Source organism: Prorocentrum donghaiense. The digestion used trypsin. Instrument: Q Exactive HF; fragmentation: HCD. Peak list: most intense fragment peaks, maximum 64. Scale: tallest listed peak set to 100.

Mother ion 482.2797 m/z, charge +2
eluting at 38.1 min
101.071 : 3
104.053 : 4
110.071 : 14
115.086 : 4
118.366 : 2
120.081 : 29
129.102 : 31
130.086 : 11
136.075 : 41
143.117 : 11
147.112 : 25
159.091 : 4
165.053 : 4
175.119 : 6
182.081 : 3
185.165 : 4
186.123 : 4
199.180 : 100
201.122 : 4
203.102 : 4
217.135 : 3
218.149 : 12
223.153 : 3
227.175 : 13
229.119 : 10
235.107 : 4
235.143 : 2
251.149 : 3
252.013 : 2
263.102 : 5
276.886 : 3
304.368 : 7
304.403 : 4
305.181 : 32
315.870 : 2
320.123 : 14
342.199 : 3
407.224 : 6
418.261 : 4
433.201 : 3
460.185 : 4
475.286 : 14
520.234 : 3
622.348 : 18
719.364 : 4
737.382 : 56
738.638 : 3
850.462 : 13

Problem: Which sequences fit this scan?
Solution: LIDFGLSAK
Confidence: 0.99

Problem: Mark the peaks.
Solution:
120.081,Imm-F
129.102,y1-H2O+
130.086,y1-NH3+
147.112,y1+
199.180,a2+
201.122,y2-NH3+
218.149,y2+
227.175,b2+
229.119,int. ID
235.107,int. DF-CO
263.102,int. DF
305.181,y3+
320.123,int. DFG
342.199,b3+
418.261,y4+
475.286,y5+
622.348,y6+
719.364,y7-H2O+
737.382,y7+
850.462,y8+

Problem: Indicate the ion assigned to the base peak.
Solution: Peak m/z 199.180 -> a2+: the first 2 residues (LI), charge 1+, minus CO.

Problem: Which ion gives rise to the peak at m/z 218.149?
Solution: For m/z 218.149, the assignment is y2+: the last 2 residues (AK), charge 1+.